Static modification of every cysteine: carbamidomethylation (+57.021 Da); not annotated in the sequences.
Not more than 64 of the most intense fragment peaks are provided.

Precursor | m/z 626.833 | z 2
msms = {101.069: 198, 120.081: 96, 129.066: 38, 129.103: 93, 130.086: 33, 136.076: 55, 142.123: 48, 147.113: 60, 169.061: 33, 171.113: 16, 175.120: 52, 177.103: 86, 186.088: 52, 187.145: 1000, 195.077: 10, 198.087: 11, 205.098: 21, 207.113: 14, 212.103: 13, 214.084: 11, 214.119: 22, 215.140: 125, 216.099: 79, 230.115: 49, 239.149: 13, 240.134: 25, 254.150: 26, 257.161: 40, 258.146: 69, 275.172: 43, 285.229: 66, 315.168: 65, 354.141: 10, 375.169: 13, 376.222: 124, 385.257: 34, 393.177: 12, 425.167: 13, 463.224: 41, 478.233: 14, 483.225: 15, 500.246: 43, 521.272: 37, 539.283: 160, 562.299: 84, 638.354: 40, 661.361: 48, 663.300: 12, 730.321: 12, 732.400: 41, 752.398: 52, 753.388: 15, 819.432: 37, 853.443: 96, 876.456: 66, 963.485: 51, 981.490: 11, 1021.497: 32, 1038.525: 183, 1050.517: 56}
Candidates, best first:
1) TLGQTNVYTQK: very high, 99%
Modified residues: none
Molecular formula: C54H89N15O19
Theoretical neutral mass: 1251.6459 Da
Explained intensity: 68%
Backbone bonds with an ion: 8 of 10
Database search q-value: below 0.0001
Neutral mass: 1251.651 Da
Order not fixed by the main ion series: T1-L2, G3-Q4
Peak annotations:
  187.145 a2
  1038.525 y9
  539.283 y4
  215.140 b2
  376.222 y3
  853.443 y7
  129.103 y1-H2O
  216.099 int(TN)
  258.146 y2-NH3
  315.168 int(TNV)
  147.113 y1
  136.076 Imm-Y
  186.088 int(GQ)
  752.398 y6
  963.485 y8-H2O
  230.115 int(QT)
  275.172 y2
  257.161 y2-H2O
  638.354 y5
  521.272 y4-H2O
  130.086 y1-NH3
  1021.497 y9-NH3
  254.150 b3-H2O
  214.119 int(NV)
  171.113 int(LG)
  478.233 int(TNVY)
  375.169 int(YTQ-H2O)
  212.103 int(QT-H2O)
  393.177 int(YTQ)
  198.087 int(TN-H2O)

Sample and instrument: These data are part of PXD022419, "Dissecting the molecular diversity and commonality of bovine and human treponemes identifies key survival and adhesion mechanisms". Sample details: material: cell pellet. Proteolysis was carried out with trypsin. The instrument in this experiment was Q Exactive.